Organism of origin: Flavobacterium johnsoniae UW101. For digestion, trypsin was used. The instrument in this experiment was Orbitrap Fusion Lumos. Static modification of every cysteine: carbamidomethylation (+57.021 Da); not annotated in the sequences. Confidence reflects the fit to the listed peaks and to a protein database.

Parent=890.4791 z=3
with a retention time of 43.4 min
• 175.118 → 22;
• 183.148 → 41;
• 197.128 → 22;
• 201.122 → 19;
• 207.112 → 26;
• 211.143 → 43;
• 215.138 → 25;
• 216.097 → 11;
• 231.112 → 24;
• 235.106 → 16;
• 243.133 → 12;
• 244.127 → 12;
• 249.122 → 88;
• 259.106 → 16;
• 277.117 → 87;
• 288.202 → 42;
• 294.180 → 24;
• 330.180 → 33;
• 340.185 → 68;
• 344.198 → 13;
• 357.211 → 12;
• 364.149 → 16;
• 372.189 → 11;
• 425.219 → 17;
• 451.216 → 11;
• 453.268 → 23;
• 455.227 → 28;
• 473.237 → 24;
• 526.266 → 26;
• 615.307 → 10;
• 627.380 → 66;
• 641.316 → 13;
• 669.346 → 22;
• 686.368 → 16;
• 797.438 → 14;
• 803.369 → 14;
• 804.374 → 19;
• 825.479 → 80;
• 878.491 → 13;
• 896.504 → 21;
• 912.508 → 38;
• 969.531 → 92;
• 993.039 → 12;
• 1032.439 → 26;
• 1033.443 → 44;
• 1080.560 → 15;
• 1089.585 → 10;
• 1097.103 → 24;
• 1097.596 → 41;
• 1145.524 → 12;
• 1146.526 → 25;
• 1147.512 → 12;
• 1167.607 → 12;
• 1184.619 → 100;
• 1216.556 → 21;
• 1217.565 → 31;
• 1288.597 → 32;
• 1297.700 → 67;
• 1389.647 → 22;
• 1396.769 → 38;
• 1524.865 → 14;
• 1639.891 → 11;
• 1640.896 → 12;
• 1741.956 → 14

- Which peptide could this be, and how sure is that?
  LSFEPIELTDKVLSQGSPTPIEIR
Posterior probability: 99%
Competing matches: n/a

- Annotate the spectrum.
  1184.619 -> y11, 969.531 -> y9, 825.479 -> y7, 340.185 -> internal EPI, 1297.700 -> y12, 627.380 -> y5, 288.202 -> y2, 1097.596 -> y10, 1396.769 -> y13, 912.508 -> y8, 330.180 -> b3-H2O, 1097.103 -> y20++, 453.268 -> internal PIEL, 175.118 -> y1, 669.346 -> internal PIELTD, 201.122 -> b2, 364.149 -> internal SFE, 1080.560 -> y10-NH3, 1524.865 -> y14, 1640.896 -> y15 isotope, 1639.891 -> y15